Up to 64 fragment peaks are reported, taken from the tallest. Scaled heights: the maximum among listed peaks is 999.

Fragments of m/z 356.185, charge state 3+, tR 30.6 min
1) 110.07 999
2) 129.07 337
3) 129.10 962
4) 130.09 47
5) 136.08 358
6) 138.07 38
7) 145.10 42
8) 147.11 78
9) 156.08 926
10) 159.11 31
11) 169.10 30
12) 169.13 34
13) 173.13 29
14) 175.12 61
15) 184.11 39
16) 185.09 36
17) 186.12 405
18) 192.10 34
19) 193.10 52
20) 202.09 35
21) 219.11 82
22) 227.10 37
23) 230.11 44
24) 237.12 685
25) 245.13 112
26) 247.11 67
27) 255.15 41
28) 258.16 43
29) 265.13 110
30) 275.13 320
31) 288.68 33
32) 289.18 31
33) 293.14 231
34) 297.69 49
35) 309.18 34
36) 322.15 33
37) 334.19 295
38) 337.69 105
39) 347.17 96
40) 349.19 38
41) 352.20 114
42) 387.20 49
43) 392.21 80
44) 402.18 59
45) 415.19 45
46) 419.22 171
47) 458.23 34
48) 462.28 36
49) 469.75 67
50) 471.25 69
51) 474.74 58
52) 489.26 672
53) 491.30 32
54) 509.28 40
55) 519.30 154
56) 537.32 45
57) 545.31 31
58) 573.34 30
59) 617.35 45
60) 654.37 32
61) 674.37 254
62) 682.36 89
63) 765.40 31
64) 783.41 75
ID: GATYGKPVHH
Chance of being right: 0.99
Modifications: none
Monoisotopic mass: 1065.5356 Da
Matched intensity: 60%
Organism: Mus musculus
Termini: one end was not made by the enzyme
Matched peaks:
1) 110.07 999 H immonium
2) 129.07 337 b2
3) 129.10 962 n/a
4) 130.09 47 n/a
5) 136.08 358 Y immonium
6) 138.07 38 y1-H2O
7) 145.10 42 n/a
8) 147.11 78 n/a
9) 156.08 926 y1
10) 159.11 31 n/a
11) 169.10 30 n/a
12) 169.13 34 n/a
13) 173.13 29 n/a
14) 175.12 61 n/a
15) 184.11 39 n/a
16) 185.09 36 n/a
17) 186.12 405 int. GK
18) 192.10 34 n/a
19) 193.10 52 n/a
20) 202.09 35 n/a
21) 219.11 82 n/a
22) 227.10 37 n/a
23) 230.11 44 b3
24) 237.12 685 n/a
25) 245.13 112 y4^2
26) 247.11 67 n/a
27) 255.15 41 n/a
28) 258.16 43 n/a
29) 265.13 110 n/a
30) 275.13 320 y2-H2O
31) 288.68 33 n/a
32) 289.18 31 n/a
33) 293.14 231 y2
34) 297.69 49 n/a
35) 309.18 34 y5^2
36) 322.15 33 n/a
37) 334.19 295 int. PVH
38) 337.69 105 y6^2
39) 347.17 96 n/a
40) 349.19 38 int. YGK
41) 352.20 114 n/a
42) 387.20 49 n/a
43) 392.21 80 y3
44) 402.18 59 n/a
45) 415.19 45 n/a
46) 419.22 171 y7^2
47) 458.23 34 n/a
48) 462.28 36 int. KPVH
49) 469.75 67 y8^2
50) 471.25 69 y4-H2O
51) 474.74 58 n/a
52) 489.26 672 y4
53) 491.30 32 n/a
54) 509.28 40 n/a
55) 519.30 154 n/a
56) 537.32 45 n/a
57) 545.31 31 n/a
58) 573.34 30 n/a
59) 617.35 45 y5
60) 654.37 32 n/a
61) 674.37 254 y6
62) 682.36 89 n/a
63) 765.40 31 n/a
64) 783.41 75 n/a

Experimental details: Species of origin: Mus musculus. The sample was digested using trypsin. MS/MS on Orbitrap Exploris 480, fragmentation by HCD.